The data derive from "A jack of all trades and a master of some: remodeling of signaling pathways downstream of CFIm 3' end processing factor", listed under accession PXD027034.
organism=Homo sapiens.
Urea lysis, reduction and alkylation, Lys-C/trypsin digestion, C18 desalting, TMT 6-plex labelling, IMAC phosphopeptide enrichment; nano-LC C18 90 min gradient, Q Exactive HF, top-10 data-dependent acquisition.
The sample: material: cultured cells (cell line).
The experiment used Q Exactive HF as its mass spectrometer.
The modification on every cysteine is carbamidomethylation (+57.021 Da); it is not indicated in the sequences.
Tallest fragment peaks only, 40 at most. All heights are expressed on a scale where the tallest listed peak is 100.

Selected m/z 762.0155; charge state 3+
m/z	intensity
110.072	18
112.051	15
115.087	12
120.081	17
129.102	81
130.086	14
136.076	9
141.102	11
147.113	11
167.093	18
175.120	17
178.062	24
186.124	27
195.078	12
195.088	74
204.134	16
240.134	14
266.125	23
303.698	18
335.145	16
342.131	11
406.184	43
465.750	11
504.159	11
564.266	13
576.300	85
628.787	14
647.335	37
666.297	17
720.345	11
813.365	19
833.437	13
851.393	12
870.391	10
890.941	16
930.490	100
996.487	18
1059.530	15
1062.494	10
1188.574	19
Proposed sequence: GHAS(ph)APYFGKEEPSVAPSSTGK (confidence 99%)
Molecular formula: C97H147N26O36P
Theoretical neutral mass: 2283.0209 Da
Backbone bonds with an ion: 11 of 21
Taxon: Homo sapiens
Neutral mass: 2283.025 Da
Residues whose order the peaks leave open: G1-H2, S4-A5, P6-K10, S14-V15, P17-T20
Peak identities:
  147.113 y1
  204.134 y2
  576.300 y6
  647.335 y7
  833.437 y9
  930.490 y10
  465.750 y10 2+
  1059.530 y11
  1188.574 y12
  890.941 y17 2+
  195.088 b2
  266.125 b3
  504.159 b5
  129.102 y1-H2O
  130.086 y1-NH3
  186.124 y2-H2O
  996.487 y20-H3PO4 2+
  335.145 b4-H3PO4
  406.184 b5-H3PO4
  666.297 b7-H3PO4
  813.365 b8-H3PO4
  870.391 b9-H3PO4
  564.266 b11-H3PO4 2+
  628.787 b12-H3PO4 2+
  167.093 a2
  110.072 Imm-H
  120.081 Imm-F
  136.076 Imm-Y